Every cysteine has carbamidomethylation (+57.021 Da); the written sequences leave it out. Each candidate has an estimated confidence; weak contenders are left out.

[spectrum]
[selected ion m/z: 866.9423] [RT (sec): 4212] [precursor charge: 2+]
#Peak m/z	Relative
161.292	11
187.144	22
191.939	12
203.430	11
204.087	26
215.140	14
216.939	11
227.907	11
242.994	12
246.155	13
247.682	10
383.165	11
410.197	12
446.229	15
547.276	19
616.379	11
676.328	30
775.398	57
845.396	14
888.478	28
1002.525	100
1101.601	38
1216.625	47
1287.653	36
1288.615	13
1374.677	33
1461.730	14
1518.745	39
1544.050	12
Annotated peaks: 246.155 y2, 547.276 y5, 676.328 y6, 775.398 y7, 888.478 y8, 1002.525 y9, 1101.601 y10, 1216.625 y11, 1374.677 y13, 1461.730 y14, 1518.745 y15, 215.140 b2, 446.229 b5, 845.396 b9, 1287.653 b13, 187.144 a2
Ranking: {"ITGSSADVNIVETAEAR": "99%"}
Monoisotopic mass: 1731.8639 Da | Share of listed intensity explained: 76% | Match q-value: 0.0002 | From protein: CAHS12 (RvY_13011-1, A0A1D1VNN8) | Position in protein: 141-157 | Taxon: Ramazzottius varieornatus | Precursor neutral mass: 1731.870 Da | Order not fixed by the main ion series: I1-T2, A14-E15, A16-R17

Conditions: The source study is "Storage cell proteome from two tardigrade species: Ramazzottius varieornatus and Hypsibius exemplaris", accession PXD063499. The study's record names Ramazzottius varieornatus and Hypsibius exemplaris. Sample details: material: storage cells; treatment: starved 48 h. enzyme=trypsin. Acquisition: HCD on Orbitrap Exploris 480.